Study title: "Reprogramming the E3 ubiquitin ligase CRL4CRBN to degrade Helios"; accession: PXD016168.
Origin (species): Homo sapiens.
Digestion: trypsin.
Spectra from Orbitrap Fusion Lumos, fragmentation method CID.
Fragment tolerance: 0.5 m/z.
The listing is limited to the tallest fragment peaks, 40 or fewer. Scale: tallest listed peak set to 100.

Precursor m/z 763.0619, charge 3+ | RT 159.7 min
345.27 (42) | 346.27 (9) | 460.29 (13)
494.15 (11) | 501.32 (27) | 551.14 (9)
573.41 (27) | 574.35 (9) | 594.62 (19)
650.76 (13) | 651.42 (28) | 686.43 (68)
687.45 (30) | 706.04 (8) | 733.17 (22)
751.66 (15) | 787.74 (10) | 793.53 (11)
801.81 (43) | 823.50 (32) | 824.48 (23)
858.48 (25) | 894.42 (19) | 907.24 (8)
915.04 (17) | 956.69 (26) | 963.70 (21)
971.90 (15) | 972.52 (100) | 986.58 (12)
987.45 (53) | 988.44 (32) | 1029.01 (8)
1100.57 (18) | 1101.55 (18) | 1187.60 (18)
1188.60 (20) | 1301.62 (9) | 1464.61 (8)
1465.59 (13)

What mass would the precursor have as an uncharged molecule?
2286.164 Da, calculated as (m/z − 1.00728) × 3.

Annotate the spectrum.
345.27: y(3), 460.29: y(4), 501.32: b(3), 573.41: y(5), 574.35: y(5) iso1, 594.62: y(10)^2 or b(9)^2, 650.76: y(11)^2, 686.43: y(6), 687.45: y(6) iso1, 733.17: b(11)^2, 801.81: y(13)^2 or b(12)^2, 823.50: y(7), 894.42: y(15)^2, 971.90: b(15)^2, 986.58: y(8), 987.45: b(7), 988.44: b(7) iso1, 1029.01: b(16)^2, 1100.57: y(9) or b(8), 1187.60: y(10) or b(9), 1301.62: b(10), 1464.61: b(11)

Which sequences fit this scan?
* (+229.16)-GVDGQWDLSNYHLLDLGR | 0.99

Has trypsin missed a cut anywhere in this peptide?
Count: 0.

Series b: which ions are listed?
b3, b7, b10, b11, b15 and b16.